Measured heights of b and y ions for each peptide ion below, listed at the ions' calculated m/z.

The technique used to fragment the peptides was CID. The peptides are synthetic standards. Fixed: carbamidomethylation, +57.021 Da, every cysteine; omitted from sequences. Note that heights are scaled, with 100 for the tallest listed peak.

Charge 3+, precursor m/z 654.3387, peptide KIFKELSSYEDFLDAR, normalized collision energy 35
242.186 1 b2
246.156 37 y2
311.171 2 y5^2+
361.183 14 y3
380.242 2 b6^2+
389.255 4 b3
423.758 1 b7^2+
433.206 1 y7^2+
467.274 2 b8^2+
474.267 22 y4
514.738 5 y8^2+
517.350 6 b4
548.805 8 b9^2+
558.254 3 y9^2+
601.770 3 y10^2+
613.327 16 b10^2+
621.336 26 y5
670.840 14 b11^2+
722.833 3 y12^2+
736.362 54 y6
744.374 15 b12^2+
759.476 7 b6
786.881 9 y13^2+
800.917 6 b13^2+
846.508 7 b7
858.430 100 b14^2+
860.415 38 y14^2+
865.405 32 y7
893.949 2 b15^2+
916.957 64 y15^2+
933.540 6 b8
1028.468 7 y8
1096.604 3 b9
1115.500 5 y9
1202.532 4 y10
1225.646 2 b10

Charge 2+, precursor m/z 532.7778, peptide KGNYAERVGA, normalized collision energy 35
186.124 4 b2
300.167 2 b3
383.198 2 y7^2+
402.246 23 y4
410.209 16 b7^2+
440.220 4 y8^2+
459.743 19 b8^2+
463.230 6 b4
468.730 5 y9^2+
488.254 46 b9^2+
602.326 53 y6
663.310 9 b6
765.389 25 y7
819.411 2 b7
879.432 25 y8
918.479 2 b8
936.453 100 y9

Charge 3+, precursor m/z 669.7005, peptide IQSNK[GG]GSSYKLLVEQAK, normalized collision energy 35
242.150 7 b2
329.182 3 b3
346.208 1 y3
400.747 1 y7^2+
415.212 1 b7^2+
443.225 1 b4
458.728 2 b8^2+
464.795 2 y8^2+
475.251 4 y4
540.259 2 b9^2+
546.327 11 y9^2+
574.320 9 y5
589.843 4 y10^2+
604.307 3 b10^2+
633.359 6 y11^2+
660.849 15 b11^2+
661.869 7 y12^2+
685.363 2 b5
687.404 11 y6
717.391 4 b12^2+
742.384 1 b6
766.925 2 b13^2+
782.938 7 y13^2+
800.488 11 y7
829.416 3 b7
831.446 2 b14^2+
839.960 11 y14^2+
883.476 100 y15^2+
895.476 3 b15^2+
916.448 4 b8
928.583 2 y8
930.994 4 b16^2+
947.505 8 y16^2+
1079.512 3 b9

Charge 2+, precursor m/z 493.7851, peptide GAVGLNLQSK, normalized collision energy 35
147.113 1 y1
228.134 16 b3
234.145 16 y2
285.156 8 b4
362.203 12 y3
380.222 2 y7^2+
398.240 27 b5
429.756 100 y8^2+
465.274 2 y9^2+
475.287 16 y4
512.283 4 b6
589.330 46 y5
625.367 7 b7
702.414 21 y6
753.425 14 b8
759.436 88 y7
840.457 6 b9
858.504 5 y8

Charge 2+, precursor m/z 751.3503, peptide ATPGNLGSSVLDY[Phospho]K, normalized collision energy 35
390.142 6 y2
505.169 2 y3
554.293 1 b6
616.782 1 y11^2+
618.253 2 y4
665.308 100 y12^2+
715.832 3 y13^2+
717.322 1 y5
804.354 1 y6
891.386 1 y7
948.407 6 y8
997.531 1 b11
1061.491 2 y9
1112.558 3 b12
1329.609 2 y12

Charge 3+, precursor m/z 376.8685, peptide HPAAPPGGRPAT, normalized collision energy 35
120.066 3 y1
235.119 17 b2
237.627 48 b5^2+
251.143 1 y5^2+
279.653 1 y6^2+
286.153 21 b6^2+
288.155 37 y3
306.156 4 b3
314.664 16 b7^2+
328.180 100 y7^2+
343.174 2 b8^2+
377.193 3 b4
412.225 1 y9^2+
421.225 5 b9^2+
444.257 2 y4
474.246 36 b5
496.270 8 y11^2+
501.278 13 y5
505.270 21 b11^2+
558.299 72 y6
655.352 66 y7

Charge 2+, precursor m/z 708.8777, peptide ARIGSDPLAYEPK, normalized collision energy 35
228.146 1 b2
244.166 22 y2
341.230 2 b3
373.208 3 y3
441.246 2 b9^2+
522.777 3 b10^2+
536.271 6 y4
587.299 4 b11^2+
595.309 1 y11^2+
600.310 100 b6
607.309 4 y5
635.825 2 b12^2+
673.359 1 y12^2+
810.447 6 b8
817.445 80 y7
881.484 16 b9
1044.547 14 b10
1076.526 2 y10
1173.590 81 b11
1189.610 5 y11

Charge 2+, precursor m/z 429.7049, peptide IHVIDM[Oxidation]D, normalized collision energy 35
134.045 21 y1
251.150 21 b2
281.080 37 y2
350.219 42 b3
363.186 95 b6^2+
373.163 11 y6^2+
396.107 74 y3
463.303 76 b4
509.191 13 y4
578.330 50 b5
608.260 13 y5
725.365 100 b6
745.319 3 y6